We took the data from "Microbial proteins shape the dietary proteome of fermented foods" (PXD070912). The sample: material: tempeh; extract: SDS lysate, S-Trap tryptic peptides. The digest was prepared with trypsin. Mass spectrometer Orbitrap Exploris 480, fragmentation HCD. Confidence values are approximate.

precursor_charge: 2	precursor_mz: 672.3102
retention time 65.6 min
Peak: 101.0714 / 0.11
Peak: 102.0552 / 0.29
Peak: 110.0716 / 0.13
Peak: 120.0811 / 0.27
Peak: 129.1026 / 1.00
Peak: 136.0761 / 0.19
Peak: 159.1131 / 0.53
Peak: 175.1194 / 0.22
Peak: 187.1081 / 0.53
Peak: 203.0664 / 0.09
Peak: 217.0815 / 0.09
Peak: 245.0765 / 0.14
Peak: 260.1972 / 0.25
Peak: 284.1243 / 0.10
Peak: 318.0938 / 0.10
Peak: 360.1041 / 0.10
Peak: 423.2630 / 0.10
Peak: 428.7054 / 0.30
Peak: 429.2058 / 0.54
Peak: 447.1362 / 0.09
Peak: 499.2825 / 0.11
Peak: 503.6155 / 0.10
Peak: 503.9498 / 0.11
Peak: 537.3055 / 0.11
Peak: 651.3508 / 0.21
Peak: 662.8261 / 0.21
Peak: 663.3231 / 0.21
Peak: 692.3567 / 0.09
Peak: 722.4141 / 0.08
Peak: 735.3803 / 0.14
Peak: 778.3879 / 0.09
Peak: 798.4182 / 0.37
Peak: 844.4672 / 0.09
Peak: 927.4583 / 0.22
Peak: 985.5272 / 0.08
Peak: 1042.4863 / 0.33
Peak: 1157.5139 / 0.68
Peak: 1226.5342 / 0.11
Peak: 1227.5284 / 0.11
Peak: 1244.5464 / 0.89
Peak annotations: 260.1972 = y2, 423.2630 = y3, 537.3055 = y4, 651.3508 = y5, 798.4182 = y6, 927.4583 = y7, 1042.4863 = y8, 1157.5139 = y9, 1244.5464 = y10, 187.1081 = b2, 1226.5342 = y10-H2O, 1227.5284 = y10-NH3, 284.1243 = b3-H2O, 159.1131 = a2, 203.0664 = int(SD), 217.0815 = int(DE-CO), 245.0765 = int(DE), 318.0938 = int(SDD), 360.1041 = int(DDE), 447.1362 = int(SDDE), 102.0552 = imm. E, 120.0811 = imm. F, 136.0761 = imm. Y
Sequences that fit:
1. VSDDEFNNYKL | 99%
Mods: none
Theoretical neutral mass: 1342.6041 Da
Mass error: +1.3 ppm
Bond coverage: 9 of 10
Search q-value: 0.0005
Neutral mass: 1342.606 Da
Termini: one end was not made by the enzyme
Residues the ladder does not order: K10-L11